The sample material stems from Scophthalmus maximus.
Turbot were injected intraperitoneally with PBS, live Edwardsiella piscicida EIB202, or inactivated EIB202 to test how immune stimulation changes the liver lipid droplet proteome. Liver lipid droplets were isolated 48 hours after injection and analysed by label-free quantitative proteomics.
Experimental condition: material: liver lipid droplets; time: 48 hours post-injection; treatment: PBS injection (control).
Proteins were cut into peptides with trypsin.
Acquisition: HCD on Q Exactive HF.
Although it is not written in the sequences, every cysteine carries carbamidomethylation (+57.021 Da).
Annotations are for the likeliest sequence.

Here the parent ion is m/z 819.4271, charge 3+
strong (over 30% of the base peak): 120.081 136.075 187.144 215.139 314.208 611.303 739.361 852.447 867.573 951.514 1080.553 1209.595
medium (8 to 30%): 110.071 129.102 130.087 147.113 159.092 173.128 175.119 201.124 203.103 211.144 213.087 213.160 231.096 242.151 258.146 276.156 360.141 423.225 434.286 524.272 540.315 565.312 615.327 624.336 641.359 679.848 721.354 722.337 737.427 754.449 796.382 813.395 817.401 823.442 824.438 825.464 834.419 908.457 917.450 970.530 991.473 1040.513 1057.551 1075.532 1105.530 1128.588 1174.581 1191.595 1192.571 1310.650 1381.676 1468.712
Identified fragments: 120.08 immonium F; 129.10 y1-18; 130.09 y1-17; 147.11 y1; 173.13 internal LS-28; 187.14 a2; 201.12 internal LS; 203.10 internal TE-28; 213.09 internal TE-18; 213.16 internal LV; 215.14 b2; 231.10 internal TE; 242.15 internal LQ; 258.15 y2-18; 276.16 y2; 314.21 b3; 360.14 internal TEE; 423.23 y3; 524.27 y4; 611.30 y5; 624.34 b6-17; 641.36 b6; 721.35 y6-18; 722.34 y6-17; 737.43 b7-17; 739.36 y6; 754.45 b7; 852.45 y7; 908.46 y16(2+); 951.51 y8; 970.53 b9-18; 1080.55 y9; 1191.60 y10-18; 1192.57 y10-17; 1209.60 y10; 1310.65 y11; 1381.68 y12; 1468.71 y13
Top hit: TLVVNNLSFSATEEVLQSTFEK
Conf.: 99%
Mods: none
Calculated mass: 2455.2482 Da
Cleavages seen: 17 of 21
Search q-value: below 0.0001
Neutral mass: 2455.259 Da